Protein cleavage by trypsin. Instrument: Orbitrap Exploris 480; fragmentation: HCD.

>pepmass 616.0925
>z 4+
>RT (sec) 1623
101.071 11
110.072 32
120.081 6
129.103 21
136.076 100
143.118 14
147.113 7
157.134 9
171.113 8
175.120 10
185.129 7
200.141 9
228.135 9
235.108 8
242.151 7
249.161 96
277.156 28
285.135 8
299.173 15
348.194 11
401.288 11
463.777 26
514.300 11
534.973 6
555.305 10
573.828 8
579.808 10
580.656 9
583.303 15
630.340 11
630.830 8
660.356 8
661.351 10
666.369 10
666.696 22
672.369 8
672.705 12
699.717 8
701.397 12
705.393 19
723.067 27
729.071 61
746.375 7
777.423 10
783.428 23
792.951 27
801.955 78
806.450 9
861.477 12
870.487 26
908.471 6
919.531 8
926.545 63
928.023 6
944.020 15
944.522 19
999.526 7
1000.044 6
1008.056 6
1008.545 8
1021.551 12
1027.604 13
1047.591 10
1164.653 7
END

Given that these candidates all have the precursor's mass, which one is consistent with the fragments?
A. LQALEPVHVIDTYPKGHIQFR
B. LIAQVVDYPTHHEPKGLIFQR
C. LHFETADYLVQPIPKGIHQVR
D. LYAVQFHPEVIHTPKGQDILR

Answer: D (LYAVQFHPEVIHTPKGQDILR).

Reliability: high, 99%
Labelled peaks: 175.120 y1 | 401.288 y3 | 701.397 y6 | 926.545 y8 | 463.777 y8²⁺ | 514.300 y9²⁺ | 1164.653 y10 | 801.955 y14²⁺ | 534.973 y14³⁺ | 870.487 y15²⁺ | 580.656 y15³⁺ | 944.020 y16²⁺ | 1008.056 y17²⁺ | 672.369 y17³⁺ | 705.393 y18³⁺ | 729.071 y19³⁺ | 783.428 y20³⁺ | 277.156 b2 | 348.194 b3 | 573.828 y10-H2O²⁺ | 792.951 y14-H2O²⁺ | 861.477 y15-H2O²⁺ | 249.161 a2 | 143.118 int(AV-CO) | 171.113 int(AV) | 200.141 int(VQ-CO) | 228.135 int(VQ) | 235.108 int(YA) | 285.135 int(FH) | 299.173 int(AVQ) | 101.071 immonium Q | 110.072 immonium H | 120.081 immonium F | 136.076 immonium Y | 672.705 y17³⁺ M+1 | 944.522 y16²⁺ M+1